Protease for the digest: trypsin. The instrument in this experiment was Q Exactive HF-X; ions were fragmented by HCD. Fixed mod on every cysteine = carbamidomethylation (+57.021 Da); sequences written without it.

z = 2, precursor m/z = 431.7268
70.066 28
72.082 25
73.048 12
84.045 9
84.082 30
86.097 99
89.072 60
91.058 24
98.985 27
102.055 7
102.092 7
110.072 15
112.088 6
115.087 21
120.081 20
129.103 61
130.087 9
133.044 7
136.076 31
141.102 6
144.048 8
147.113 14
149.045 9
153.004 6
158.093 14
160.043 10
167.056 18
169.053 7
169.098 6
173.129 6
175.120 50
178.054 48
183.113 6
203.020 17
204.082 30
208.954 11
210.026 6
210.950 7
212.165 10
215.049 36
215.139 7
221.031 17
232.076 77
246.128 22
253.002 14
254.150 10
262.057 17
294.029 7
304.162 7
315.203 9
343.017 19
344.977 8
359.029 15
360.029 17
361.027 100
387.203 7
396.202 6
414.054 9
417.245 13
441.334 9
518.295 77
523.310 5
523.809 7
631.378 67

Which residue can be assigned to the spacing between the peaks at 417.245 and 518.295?
The residue matching the gap of 101.050 is threonine (T), residue mass 101.048.

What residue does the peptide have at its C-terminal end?
Arginine, symbol R.

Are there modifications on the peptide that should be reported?
The answer is no.

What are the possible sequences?
ACITLER (0.99)

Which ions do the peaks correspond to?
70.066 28 ?
72.082 25 ?
73.048 12 ?
84.045 9 Imm-E-H2O
84.082 30 ?
86.097 99 Imm-L/I
89.072 60 ?
91.058 24 ?
98.985 27 ?
102.055 7 Imm-E
102.092 7 ?
110.072 15 ?
112.088 6 Imm-R-NH3
115.087 21 ?
120.081 20 ?
129.103 61 ?
130.087 9 ?
133.044 7 Imm-C(cam)
136.076 31 ?
141.102 6 ?
144.048 8 ?
147.113 14 ?
149.045 9 ?
153.004 6 ?
158.093 14 y1-NH3
160.043 10 ?
167.056 18 ?
169.053 7 ?
169.098 6 ?
173.129 6 ?
175.120 50 y1
178.054 48 ?
183.113 6 ?
203.020 17 ?
204.082 30 a2
208.954 11 ?
210.026 6 ?
210.950 7 ?
212.165 10 ?
215.049 36 ?
215.139 7 ?
221.031 17 ?
232.076 77 b2
246.128 22 ?
253.002 14 ?
254.150 10 ?
262.057 17 ?
294.029 7 ?
304.162 7 y2
315.203 9 ?
343.017 19 ?
344.977 8 ?
359.029 15 ?
360.029 17 ?
361.027 100 ?
387.203 7 y6-H2O++
396.202 6 ?
414.054 9 ?
417.245 13 y3
441.334 9 ?
518.295 77 y4
523.310 5 ?
523.809 7 ?
631.378 67 y5

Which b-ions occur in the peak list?
b2.